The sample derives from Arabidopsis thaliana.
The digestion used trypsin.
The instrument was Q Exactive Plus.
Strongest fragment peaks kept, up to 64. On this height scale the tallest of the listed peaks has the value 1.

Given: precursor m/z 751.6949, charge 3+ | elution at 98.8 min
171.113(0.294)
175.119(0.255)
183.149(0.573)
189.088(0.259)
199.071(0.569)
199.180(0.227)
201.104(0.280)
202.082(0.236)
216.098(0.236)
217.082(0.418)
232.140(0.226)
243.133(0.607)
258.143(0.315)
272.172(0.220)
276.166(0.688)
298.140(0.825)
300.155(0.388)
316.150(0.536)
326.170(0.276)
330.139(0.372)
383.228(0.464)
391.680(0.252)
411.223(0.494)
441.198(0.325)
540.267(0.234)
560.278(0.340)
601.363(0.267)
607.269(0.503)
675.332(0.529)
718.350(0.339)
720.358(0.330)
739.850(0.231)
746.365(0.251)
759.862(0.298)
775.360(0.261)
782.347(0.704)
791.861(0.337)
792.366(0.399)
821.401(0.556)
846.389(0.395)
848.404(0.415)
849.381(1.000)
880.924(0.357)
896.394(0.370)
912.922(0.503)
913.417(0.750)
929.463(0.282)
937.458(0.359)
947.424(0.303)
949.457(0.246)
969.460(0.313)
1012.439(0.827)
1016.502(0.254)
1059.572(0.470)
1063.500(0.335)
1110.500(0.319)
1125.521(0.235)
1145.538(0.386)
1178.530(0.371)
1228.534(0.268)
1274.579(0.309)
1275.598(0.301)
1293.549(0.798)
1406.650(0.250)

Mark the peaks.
{"y1": 175.119, "y6": 782.347, "y6++": 391.680, "y7": 896.394, "y9": 1110.500, "y13++": 791.861, "y14++": 848.404, "y15++": 912.922, "y16++": 969.460, "b2": 217.082, "b3": 316.150, "y6-CH4SO": 718.350, "y8-CH4SO": 947.424, "y13-CH4SO++": 759.862, "y15-CH4SO++": 880.924, "b2-H2O": 199.071, "b3-H2O": 298.140, "b4-H2O": 411.223, "b5-H2O": 540.267, "a2": 189.088, "y13++ iso1": 792.366, "y15++ iso1": 913.417}

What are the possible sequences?
ESVIELSQEKVDNPSEFM(ox)R (high)